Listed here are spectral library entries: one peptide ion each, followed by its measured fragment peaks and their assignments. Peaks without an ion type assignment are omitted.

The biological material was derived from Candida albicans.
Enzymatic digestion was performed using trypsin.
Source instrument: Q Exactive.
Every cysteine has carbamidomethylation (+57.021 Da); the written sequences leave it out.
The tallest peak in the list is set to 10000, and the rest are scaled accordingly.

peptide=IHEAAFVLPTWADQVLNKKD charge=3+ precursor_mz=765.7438
159.091 = 1522 Imm-W; 216.099 = 666 int DQ-CO; 223.155 = 787 a2; 244.093 = 572 int DQ;
251.150 = 3242 b2; 262.141 = 593 y2; 267.110 = 688 int HE; 272.125 = 941 int EAA;
380.193 = 1865 b3; 451.231 = 1429 b4; 504.283 = 853 y4; 571.255 = 851 int PTWAD;
617.364 = 834 y5; 641.342 = 678 a6; 669.337 = 4277 b6; 740.408 = 778 a7;
768.404 = 8354 b7; 844.485 = 604 y7; 881.490 = 2842 b8; 959.519 = 1451 y8;
1013.528 = 754 y9-NH3; 1030.559 = 2656 y9; 1216.635 = 1230 y10; 1317.686 = 1157 y11;
1414.739 = 10000 y12; 1527.820 = 743 y13; 1528.828 = 1176 y13 iso1
Confidence: very strong, 99%